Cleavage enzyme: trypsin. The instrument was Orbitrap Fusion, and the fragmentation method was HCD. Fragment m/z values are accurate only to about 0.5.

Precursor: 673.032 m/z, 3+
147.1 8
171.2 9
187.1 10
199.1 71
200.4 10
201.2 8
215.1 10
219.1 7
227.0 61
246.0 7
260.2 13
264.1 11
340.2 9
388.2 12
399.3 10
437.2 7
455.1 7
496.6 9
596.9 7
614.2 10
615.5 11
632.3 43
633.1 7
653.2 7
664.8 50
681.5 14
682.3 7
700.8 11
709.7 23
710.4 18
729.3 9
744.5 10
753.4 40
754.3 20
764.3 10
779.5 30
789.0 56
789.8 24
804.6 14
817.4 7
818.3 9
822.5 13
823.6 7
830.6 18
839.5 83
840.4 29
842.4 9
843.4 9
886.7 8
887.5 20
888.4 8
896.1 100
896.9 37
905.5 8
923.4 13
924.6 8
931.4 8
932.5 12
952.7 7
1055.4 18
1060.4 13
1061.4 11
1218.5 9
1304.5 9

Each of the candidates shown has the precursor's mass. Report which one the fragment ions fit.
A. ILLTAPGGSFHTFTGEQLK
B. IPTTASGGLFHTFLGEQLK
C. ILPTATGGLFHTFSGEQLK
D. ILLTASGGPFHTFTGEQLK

D fits best.

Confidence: high
Assignments: y1 147.1 | a2 199.1 | b2 227.0 | y2 260.2 | b3 340.2 | y3 388.2 | y11²⁺ 653.2 | y12²⁺ 681.5 | y13-H2O²⁺ 700.8 | y13²⁺ 709.7 | y14-H2O²⁺ 744.5 | y14²⁺ 753.4 | y15²⁺ 789.0 | y7 822.5 | y7 isotope 823.6 | y16-H2O²⁺ 830.6 | y16²⁺ 839.5 | y17²⁺ 896.1 | y8-H2O 905.5 | y8 923.4 | y8 isotope 924.6 | y18²⁺ 952.7 | y9 1060.4 | y9 isotope 1061.4 | y11 1304.5